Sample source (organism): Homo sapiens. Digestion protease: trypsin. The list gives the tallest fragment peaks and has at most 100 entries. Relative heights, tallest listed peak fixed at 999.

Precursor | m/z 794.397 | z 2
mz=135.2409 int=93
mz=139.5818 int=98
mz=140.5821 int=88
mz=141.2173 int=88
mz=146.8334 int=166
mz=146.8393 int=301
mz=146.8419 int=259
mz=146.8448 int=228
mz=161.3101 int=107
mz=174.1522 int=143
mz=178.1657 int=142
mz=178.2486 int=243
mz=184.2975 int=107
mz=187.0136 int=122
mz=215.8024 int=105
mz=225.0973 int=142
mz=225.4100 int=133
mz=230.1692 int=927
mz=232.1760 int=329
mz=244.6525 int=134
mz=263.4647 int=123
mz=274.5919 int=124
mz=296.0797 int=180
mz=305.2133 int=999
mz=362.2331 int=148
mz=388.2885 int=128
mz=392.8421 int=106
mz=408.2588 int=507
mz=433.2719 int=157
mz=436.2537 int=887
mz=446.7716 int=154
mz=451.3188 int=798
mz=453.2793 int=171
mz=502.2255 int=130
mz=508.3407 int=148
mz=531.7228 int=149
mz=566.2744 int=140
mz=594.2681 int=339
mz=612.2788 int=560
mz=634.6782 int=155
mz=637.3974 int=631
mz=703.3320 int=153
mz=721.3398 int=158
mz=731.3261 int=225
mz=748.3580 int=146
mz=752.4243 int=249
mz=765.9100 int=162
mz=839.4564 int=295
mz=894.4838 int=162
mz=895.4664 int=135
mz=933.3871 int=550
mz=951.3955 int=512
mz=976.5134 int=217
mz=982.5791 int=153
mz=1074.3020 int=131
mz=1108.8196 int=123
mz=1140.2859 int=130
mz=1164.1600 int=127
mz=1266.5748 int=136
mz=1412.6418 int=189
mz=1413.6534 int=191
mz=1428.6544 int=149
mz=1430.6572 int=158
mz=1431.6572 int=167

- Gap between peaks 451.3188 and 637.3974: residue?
  The separation is 186.0786, consistent with tryptophan (W) at residue mass 186.0793.

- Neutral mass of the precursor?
  By the relation M = (m/z − 1.00728) × 2, M is 1586.779 Da.

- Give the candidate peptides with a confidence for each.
  [+304.2071]-M[+15.9949]C[+57.0215]HSDWK[+304.2071] [high, 99%]

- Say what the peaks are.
  305.2133 (whole tag), 451.3188 (y1), 637.3974 (y2), 612.2788 (b2), 933.3871 (b5-H2O), 951.3955 (b5), 594.2681 (b2-H2O), 839.4564 (y4), 752.4243 (y3), 731.3261 (b3-H2O), 976.5134 (y5), 721.3398 (a3)

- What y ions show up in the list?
  y1, y2, y3, y4 and y5.